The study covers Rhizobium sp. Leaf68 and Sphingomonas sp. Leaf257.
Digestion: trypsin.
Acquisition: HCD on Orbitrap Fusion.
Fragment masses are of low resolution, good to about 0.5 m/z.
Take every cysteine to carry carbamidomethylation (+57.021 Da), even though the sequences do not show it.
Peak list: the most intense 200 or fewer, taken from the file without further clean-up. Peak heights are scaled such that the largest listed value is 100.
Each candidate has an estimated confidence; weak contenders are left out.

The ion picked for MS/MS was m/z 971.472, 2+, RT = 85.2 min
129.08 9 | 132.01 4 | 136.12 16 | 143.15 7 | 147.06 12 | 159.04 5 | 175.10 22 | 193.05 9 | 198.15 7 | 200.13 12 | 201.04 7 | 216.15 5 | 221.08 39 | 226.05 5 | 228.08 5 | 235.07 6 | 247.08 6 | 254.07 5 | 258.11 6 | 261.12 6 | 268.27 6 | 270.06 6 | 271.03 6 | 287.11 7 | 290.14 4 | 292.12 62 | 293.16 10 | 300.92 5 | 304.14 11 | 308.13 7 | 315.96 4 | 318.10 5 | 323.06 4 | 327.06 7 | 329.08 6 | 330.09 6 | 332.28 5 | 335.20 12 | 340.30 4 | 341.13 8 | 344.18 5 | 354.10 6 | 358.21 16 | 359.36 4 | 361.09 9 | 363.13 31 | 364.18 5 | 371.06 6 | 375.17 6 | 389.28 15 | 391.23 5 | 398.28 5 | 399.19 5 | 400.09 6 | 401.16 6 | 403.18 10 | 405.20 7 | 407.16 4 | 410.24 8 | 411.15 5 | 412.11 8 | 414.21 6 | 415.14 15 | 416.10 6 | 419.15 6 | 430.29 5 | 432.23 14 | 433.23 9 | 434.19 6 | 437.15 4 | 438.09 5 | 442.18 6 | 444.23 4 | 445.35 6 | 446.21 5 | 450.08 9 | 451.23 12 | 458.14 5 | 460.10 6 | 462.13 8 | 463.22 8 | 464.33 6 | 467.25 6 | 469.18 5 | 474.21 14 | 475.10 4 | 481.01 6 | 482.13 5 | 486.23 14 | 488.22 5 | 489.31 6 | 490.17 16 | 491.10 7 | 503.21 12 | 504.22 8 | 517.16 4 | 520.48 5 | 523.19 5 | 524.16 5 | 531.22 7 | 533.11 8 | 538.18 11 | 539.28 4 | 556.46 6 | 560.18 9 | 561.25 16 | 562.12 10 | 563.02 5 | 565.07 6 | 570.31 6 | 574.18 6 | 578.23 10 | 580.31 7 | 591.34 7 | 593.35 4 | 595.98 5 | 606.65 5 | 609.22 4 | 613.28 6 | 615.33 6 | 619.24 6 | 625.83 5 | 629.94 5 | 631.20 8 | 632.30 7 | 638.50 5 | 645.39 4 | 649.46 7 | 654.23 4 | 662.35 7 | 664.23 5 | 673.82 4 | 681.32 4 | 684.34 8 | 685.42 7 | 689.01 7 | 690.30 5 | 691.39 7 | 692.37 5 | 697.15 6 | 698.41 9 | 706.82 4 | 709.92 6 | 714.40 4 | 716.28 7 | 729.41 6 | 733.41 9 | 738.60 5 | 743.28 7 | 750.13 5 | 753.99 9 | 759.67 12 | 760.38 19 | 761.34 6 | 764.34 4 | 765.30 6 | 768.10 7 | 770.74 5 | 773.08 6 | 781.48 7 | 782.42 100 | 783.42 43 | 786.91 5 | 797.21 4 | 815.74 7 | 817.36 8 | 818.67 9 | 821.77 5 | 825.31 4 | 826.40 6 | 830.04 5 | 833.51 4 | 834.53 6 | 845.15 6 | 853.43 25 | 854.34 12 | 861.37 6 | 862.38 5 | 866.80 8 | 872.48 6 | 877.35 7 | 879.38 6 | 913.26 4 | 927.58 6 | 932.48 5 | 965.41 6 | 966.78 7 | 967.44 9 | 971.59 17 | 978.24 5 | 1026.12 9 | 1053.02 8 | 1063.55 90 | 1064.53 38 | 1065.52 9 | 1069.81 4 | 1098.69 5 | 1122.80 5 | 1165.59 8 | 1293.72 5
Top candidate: GYAAQSAETPLAPFSFER (confidence 0.99)
Modified residues: none
Chemical formula: C88H128N22O28
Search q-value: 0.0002
Measured neutral mass: 1940.929 Da
Stretches of unproven order: G1-Y2, Q5-S6, E8-T9, P10-L11, P13-F14
Annotation: [(136.12, "immonium Y"), (175.10, "y1"), (193.05, "a2"), (221.08, "b2"), (287.11, "y2-NH3"), (292.12, "b3"), (304.14, "y2"), (335.20, "a4"), (363.13, "b4"), (364.18, "b4+i"), (451.23, "y3"), (463.22, "a5"), (474.21, "b5-NH3"), (475.10, "b5-NH3+i"), (538.18, "y4"), (539.28, "y4+i"), (560.18, "b6-H2O"), (561.25, "b6-NH3"), (578.23, "b6"), (760.38, "b8-H2O"), (764.34, "y6-H2O"), (765.30, "y6-NH3"), (782.42, "y6"), (783.42, "y6+i"), (853.43, "y7"), (854.34, "y7+i"), (879.38, "b9"), (1063.55, "y9"), (1064.53, "y9+i"), (1293.72, "y11")]